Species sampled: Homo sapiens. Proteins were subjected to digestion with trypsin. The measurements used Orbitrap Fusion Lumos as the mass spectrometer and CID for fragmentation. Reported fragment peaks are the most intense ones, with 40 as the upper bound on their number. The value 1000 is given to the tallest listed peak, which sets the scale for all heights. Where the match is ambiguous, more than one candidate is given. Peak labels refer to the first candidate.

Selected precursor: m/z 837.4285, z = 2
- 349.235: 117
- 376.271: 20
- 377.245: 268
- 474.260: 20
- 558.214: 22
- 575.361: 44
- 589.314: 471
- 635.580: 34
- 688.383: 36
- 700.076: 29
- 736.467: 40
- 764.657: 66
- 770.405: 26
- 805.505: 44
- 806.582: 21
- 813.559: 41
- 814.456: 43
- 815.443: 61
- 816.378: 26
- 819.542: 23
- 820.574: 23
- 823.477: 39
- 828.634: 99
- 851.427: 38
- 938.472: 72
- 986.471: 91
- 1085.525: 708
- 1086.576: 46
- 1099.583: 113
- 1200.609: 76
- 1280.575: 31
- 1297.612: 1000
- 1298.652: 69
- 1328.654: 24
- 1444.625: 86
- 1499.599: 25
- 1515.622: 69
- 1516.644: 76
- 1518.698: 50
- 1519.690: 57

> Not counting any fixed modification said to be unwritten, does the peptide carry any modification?
Yes, namely a TMT 6/10/11-plex tag on the N-terminus.

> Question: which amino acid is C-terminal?
R, that is, arginine.

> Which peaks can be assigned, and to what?
* 1297.612 = y11
* 1085.525 = y9
* 589.314 = b3
* 377.245 = b1
* 349.235 = a1
* 1099.583 = b7
* 986.471 = b6
* 1200.609 = b8
* 938.472 = y8
* 851.427 = y7
* 688.383 = y6
* 1280.575 = y11-NH3
* 1328.654 = b9
* 474.260 = y4

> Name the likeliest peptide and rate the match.
(+229.16)-FPDFSYITQNGR (0.99)